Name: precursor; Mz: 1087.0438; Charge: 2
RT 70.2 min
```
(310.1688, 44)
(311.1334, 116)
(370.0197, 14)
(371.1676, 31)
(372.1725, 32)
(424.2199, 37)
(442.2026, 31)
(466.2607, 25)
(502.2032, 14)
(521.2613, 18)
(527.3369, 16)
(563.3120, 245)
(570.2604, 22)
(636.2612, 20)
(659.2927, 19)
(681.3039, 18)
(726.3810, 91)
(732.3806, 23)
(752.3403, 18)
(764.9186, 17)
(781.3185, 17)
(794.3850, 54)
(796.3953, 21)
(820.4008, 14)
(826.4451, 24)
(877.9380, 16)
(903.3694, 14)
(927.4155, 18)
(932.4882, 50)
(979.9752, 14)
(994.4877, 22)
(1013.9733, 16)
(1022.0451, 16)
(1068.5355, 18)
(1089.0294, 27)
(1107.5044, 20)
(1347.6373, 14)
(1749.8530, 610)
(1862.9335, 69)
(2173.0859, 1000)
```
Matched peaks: 1749.8530 = y17; 563.3120 = y5; 311.1334 = b2; 726.3810 = y6; 1862.9335 = y18; 794.3850 = b6; 310.1688 = y2; 424.2199 = b3; 466.2607 = y4; 1107.5044 = b10; 681.3039 = b5
Interpretation: YFIPC(cam)IAQGGPGSVYPGVYK
Assignment confidence: 90%
PTMs: carbamidomethylation on C5 | Molecular formula: C103H149N23O27S | Calculated monoisotopic mass: 2172.0714 Da | Explained intensity: 46% | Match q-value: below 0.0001 | Order not shown by the fragments: Y1-F2, P4-C5, A7-G10, P11-V14, G17-V18, Y19-K20

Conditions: enzyme=trypsin.